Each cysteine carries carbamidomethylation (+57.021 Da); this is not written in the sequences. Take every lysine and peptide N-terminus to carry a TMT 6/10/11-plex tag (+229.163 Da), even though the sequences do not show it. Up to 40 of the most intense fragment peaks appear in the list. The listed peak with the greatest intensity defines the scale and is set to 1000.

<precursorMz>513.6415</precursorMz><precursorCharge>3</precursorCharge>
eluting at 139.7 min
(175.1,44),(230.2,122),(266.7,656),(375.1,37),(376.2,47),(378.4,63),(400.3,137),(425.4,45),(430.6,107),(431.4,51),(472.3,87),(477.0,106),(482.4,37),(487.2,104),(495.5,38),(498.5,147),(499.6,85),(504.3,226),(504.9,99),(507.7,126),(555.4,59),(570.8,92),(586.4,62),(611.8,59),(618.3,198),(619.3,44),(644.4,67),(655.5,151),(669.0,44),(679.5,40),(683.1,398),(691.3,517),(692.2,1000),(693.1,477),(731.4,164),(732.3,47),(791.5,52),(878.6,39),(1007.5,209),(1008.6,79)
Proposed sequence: SLGMIFEKR
Assignment confidence: firm, 99%
Mass error: -1.9 ppm | Matched intensity: 42% | Bond coverage: 8 of 8 | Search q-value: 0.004 | Source protein: Ornithine transcarbamylase, mitochondrial (Otc, P00481) | Residues: 81-89 | Species: Rattus norvegicus
Fragment assignments: y1 at 175.1 | y2++ at 266.7 | y7++ at 555.4 | y8++ at 611.8 | b3 at 487.2 | b4 at 618.3 | b5 at 731.4 | b6 at 878.6 | b7 at 1007.5 | b7++ at 504.3 | b8++ at 683.1 | y3-NH3 at 644.4 | y4-NH3 at 791.5 | b7-H2O++ at 495.5 | p-H2O+++ at 507.7 | b4 iso1 at 619.3 | b5 iso1 at 732.3 | b7 iso1 at 1008.6

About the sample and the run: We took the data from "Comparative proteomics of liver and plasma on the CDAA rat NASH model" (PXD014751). The sample originates from Rattus norvegicus. Recorded for this sample: strain: Han Wistar (RjHan:WI); time: 12 weeks on diet; diet: CDAA and CSAA animals mixed in one TMT plex. The peptides come from proteins digested with trypsin. Mass spectrometer Orbitrap Fusion Lumos, fragmentation CID. Fragment masses are of low resolution, good to about 0.5 m/z.